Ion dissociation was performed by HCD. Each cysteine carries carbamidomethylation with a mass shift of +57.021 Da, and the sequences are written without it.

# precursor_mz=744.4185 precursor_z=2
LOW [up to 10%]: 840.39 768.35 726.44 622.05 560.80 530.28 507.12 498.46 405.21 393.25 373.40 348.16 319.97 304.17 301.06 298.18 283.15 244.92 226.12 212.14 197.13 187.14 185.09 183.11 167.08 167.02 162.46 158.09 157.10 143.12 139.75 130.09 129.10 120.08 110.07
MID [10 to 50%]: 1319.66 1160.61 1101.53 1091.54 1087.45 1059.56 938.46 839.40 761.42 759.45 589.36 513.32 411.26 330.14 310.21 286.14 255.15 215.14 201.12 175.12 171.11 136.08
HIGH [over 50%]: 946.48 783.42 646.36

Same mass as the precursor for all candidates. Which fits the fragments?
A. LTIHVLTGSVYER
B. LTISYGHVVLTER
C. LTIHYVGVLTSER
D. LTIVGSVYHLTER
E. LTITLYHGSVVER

Result: E, LTITLYHGSVVER. Matched b and y ion counts: 4 for A, 5 for B, 5 for C, 5 for D and 9 for E.

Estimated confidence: firm, 99%
Peak identities:
946.48 → y8
646.36 → y6
783.42 → y7
175.12 → y1
215.14 → b2
411.26 → b4-H2O
1160.61 → y10
310.21 → b3-H2O
1059.56 → y9
136.08 → immonium Y
187.14 → a2
530.28 → y9++
158.09 → y1-NH3
110.07 → immonium H
197.13 → b2-H2O
304.17 → y2